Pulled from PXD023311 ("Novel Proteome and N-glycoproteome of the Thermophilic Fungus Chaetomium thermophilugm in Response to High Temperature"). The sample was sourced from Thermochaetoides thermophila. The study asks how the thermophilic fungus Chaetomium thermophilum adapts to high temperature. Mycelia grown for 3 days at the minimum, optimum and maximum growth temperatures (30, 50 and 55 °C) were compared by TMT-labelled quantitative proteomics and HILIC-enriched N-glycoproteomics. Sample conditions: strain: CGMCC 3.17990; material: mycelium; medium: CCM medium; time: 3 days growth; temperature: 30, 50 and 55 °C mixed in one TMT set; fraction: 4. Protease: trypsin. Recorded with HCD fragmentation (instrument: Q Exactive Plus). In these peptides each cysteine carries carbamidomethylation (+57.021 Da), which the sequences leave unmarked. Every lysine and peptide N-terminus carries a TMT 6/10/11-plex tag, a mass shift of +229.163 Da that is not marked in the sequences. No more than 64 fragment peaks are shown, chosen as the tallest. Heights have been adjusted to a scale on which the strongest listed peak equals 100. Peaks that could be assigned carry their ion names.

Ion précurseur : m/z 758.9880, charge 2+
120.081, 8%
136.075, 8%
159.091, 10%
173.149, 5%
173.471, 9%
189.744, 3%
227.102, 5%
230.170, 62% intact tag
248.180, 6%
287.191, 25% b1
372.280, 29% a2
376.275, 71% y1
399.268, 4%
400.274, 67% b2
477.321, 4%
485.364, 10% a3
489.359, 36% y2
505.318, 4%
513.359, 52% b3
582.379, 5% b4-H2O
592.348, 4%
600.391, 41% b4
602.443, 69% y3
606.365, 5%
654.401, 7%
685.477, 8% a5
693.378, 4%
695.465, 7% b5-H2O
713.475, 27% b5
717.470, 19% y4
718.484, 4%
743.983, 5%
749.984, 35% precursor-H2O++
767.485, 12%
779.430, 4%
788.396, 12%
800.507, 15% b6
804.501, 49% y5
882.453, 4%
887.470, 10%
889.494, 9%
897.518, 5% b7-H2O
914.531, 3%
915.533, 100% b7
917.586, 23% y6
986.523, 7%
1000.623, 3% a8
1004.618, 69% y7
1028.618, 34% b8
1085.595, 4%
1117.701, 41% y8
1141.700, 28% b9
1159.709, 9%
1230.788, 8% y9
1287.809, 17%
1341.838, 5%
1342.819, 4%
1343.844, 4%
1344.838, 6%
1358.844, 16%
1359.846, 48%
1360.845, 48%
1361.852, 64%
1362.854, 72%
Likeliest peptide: GIISLSDILK - secure
Modifications: only the fixed ones
Elemental formula: C64[13C]8H127N13[15N]2O19
Share of listed intensity explained: 67%
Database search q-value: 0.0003
Protein match: CBS domain-containing protein (CTHT_0028950, G0S7V5)
Protein positions: 368-377
Taxon: Chaetomium thermophilum
Neutral mass: 1515.961 Da